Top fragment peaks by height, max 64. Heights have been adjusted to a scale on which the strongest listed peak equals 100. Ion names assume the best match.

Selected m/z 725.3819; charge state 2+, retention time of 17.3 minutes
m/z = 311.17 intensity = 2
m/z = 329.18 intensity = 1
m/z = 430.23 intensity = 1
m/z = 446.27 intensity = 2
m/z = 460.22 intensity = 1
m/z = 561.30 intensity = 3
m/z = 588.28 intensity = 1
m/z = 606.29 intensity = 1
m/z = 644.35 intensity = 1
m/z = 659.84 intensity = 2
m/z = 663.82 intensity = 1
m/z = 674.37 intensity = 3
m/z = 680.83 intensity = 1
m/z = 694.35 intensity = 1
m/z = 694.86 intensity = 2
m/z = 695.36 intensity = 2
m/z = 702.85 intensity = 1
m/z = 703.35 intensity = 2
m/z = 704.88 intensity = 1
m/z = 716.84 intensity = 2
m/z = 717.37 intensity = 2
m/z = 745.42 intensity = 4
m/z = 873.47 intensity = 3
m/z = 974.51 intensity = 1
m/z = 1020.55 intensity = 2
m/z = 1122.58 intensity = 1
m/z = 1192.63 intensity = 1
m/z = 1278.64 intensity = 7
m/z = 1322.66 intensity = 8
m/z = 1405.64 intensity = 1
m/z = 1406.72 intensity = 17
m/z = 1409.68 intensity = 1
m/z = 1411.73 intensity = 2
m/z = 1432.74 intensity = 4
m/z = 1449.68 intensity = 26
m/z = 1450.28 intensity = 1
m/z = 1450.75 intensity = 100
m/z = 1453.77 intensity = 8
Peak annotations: y4 (446.27), y5 +N(+0.98) (561.30), y6 +L (674.37), y7 +A (745.42), y8 +Q (873.47), y9 +F (1020.55), y11 +AT (1192.63), b4 (329.18), b5 +T (430.23), b4-H2O (311.17)
Proposed peptide: AVSATFQALN(+0.98)GTLR
Reliability: strong
Close rivals: none
Mass error: -9.0 ppm
Intensity explained: 11%
Bond coverage: 8 of 13
Neutral mass: 1448.749 Da
Order not shown by the fragments: A1-S3, G11-R14

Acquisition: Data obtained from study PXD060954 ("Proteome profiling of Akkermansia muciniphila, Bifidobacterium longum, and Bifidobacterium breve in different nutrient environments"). The biological material was derived from Akkermansia muciniphila ATCC BAA-835. Experimental condition: strain: ATCC BAA-835; treatment: monoculture; medium: BHI base medium; material: cell pellet; time: 24 h. Proteolysis: trypsin. Data acquired on timsTOF Pro.